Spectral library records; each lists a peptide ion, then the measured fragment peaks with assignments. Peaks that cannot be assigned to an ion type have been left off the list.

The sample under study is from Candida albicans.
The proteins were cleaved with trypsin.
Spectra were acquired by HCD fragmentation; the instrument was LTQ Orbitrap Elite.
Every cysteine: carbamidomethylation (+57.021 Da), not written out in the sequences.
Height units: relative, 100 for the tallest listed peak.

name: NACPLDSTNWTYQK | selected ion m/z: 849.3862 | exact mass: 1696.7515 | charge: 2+
# mass/charge,Abund,assignment
133.044,100.0,imm C(cam)
346.120,57.8,b3
1352.657,39.1,y11
186.088,26.1,b2
136.077,25.1,imm Y
129.103,25.0,y1-H2O
158.094,24.5,a2
159.092,21.1,imm W
147.114,21.1,y1
1142.520,15.4,y9
539.285,13.4,y4
1027.494,13.3,y8
258.146,12.5,y2-NH3
329.094,12.0,b3-NH3
326.173,10.1,int PLD
101.072,9.9,imm Q
438.237,9.1,y3
275.174,9.0,y2
371.176,8.3,int CPL
130.087,8.3,y1-NH3
676.830,8.0,y11^2
839.407,7.1,y6
1335.634,7.0,y11-NH3
316.152,6.9,int LDS
725.365,6.7,y5
END
Est. probability: 99%